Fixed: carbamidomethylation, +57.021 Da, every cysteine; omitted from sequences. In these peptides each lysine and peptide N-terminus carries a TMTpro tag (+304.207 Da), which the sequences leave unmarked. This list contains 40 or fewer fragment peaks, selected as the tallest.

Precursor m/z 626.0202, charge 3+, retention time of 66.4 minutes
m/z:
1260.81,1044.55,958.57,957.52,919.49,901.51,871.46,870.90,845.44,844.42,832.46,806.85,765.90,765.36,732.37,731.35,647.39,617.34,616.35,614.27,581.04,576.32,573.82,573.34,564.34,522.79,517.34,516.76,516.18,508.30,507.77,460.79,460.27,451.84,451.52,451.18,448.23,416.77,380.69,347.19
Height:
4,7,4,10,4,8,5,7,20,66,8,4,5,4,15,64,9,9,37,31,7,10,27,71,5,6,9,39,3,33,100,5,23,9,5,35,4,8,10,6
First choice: TVAAGQSLLDPATTAR
Certainty: 0.99
Other possibilities: none
Modifications: only the fixed ones; Chemical formula: C74[13C]7H139N21[15N]2O27; Order taken from the database: T1-A3, G5-Q6, P11-A12, T14-R16
Fragment ions: y_3 = 347.19; b_6++ = 416.77; y_4 = 448.23; b_7++ = 460.27; b_8-H2O++ = 507.77; b_8++ = 516.76; y_10++ = 522.79; b_9-H2O++ = 564.34; b_9++ = 573.34; b_3 = 576.32; y_6 = 616.35; y_6 M+1 = 617.34; b_4 = 647.39; y_7 = 731.35; y_7 M+1 = 732.37; b_13++ = 765.90; b_14-H2O++ = 806.85; b_6 = 832.46; y_8 = 844.42; y_8 M+1 = 845.44; b_7-H2O = 901.51; b_7 = 919.49; y_9 = 957.52; y_9 M+1 = 958.57; y_10 = 1044.55; b_10 = 1260.81

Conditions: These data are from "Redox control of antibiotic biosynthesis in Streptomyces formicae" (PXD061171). The sample was obtained from Streptomyces formicae. The proteins were cleaved with trypsin. Acquisition details: instrument Orbitrap Eclipse, fragmentation CID. MS2 resolution: low (0.5 m/z tolerance).